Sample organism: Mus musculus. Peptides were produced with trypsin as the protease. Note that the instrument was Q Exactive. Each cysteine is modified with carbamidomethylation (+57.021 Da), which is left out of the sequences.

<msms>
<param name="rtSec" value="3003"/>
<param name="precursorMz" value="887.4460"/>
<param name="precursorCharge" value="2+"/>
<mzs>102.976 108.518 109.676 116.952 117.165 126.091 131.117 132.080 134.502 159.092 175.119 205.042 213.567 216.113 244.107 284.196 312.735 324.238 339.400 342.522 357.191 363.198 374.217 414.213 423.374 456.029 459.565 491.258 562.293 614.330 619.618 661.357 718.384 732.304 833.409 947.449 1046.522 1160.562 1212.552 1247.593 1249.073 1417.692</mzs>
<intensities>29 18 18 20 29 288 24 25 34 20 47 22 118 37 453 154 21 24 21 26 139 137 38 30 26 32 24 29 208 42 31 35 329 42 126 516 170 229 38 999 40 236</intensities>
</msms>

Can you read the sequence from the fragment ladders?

The neutral mass is 1772.877 Da for the 2+ precursor at m/z 887.4460.

y ladder, read from the C-terminal end, beginning with water plus a proton (19.018):
y1 175.119: +156.101 = R
y3 363.198: +188.079 = a mass that would fit G + M, or S + T
y4 491.258: +128.060 = Q
y5 562.293: +71.035 = A
y6 661.357: +99.064 = V
y7 718.384: +57.027 = G
y8 833.409: +115.025 = D
y9 947.449: +114.040 = N
y10 1046.522: +99.073 = V
y11 1160.562: +114.040 = N
y12 1247.593: +87.031 = S
y(n) 1417.692: +170.099 = a mass that would fit A + V, or G + L/I
Last y ion to MH+: 356.19 = a stretch that the mass alone does not identify

b-ion ladder, read starting at the N-terminus, from a single proton (1.007):
b2 244.107: +243.100 = a mass that would fit D + Q, or E + N, or G + W
b3 357.191: +113.084 = L/I
b5 614.330: +257.139 = a mass that would fit E + K, or R + T

Result: [gap 243.100]L[gap 170.099]SNVNDGVAQ[gap 188.079]R, incomplete where a mass is shown. Read L as L or I.

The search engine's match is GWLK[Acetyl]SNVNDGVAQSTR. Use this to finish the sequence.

GW weighs 243.101, for the gap of 243.100.
K[Acetyl] weighs 170.106, for the gap of 170.099.
ST weighs 188.080, for the gap of 188.079.
Peptide mass: 1772.881 Da (calculated).

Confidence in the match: 99%
Assignments: [(126.091, "imm. K(ac)-NH3"), (159.092, "imm. W"), (175.119, "y1"), (216.113, "a2"), (244.107, "b2"), (284.196, "int(LK[Acetyl])"), (357.191, "b3"), (363.198, "y3"), (491.258, "y4"), (562.293, "y5"), (614.330, "b5"), (661.357, "y6"), (718.384, "y7"), (833.409, "y8"), (947.449, "y9"), (1046.522, "y10"), (1160.562, "y11"), (1247.593, "y12"), (1417.692, "y13")]